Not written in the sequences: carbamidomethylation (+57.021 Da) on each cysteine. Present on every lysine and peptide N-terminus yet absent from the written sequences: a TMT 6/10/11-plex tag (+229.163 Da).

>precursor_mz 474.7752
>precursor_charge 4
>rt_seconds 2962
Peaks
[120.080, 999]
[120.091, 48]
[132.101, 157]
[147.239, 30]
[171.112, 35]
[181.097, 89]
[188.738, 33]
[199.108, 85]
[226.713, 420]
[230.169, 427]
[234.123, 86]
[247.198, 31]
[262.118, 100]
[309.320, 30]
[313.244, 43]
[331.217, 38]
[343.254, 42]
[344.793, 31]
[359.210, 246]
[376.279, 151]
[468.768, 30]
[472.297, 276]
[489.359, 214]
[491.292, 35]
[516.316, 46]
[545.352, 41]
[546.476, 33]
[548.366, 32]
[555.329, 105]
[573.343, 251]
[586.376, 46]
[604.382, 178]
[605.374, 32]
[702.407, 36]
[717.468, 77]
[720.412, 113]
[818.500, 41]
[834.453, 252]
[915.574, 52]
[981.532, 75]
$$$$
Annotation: imm(F) at 120.080; y1+ at 132.101; PT-CO internal at 171.112; PT-H2O internal at 181.097; PT internal at 199.108; tag ion at 230.169; FN-CO internal at 234.123; FN internal at 262.118; a1+ at 331.217; b1+ at 359.210; b2+ at 472.297; y2+ at 489.359; a3+ at 545.352; b3-H2O+ at 555.329; b3+ at 573.343; y3-H2O+ at 586.376; y3+ at 604.382; b4-H2O+ at 702.407; y4+ at 717.468; b4+ at 720.412; b5+ at 834.453; y6+ at 915.574; b6+ at 981.532
Best match: EITFNFPTIDKL
Posterior probability: 0.99
Close rivals: none close
Modifications: only the fixed ones
Chemical formula: C84[13C]8H144N16[15N]2O24
Mass error: -4.9 ppm
Share of listed intensity explained: 78%
Backbone bonds with an ion: 10 of 11
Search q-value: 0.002

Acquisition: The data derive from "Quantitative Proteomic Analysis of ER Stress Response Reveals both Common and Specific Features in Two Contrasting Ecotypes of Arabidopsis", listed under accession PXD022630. organism=Arabidopsis thaliana. Sample details: material: whole seedlings. The digestion used trypsin. Mass spectrometer Q Exactive, fragmentation HCD.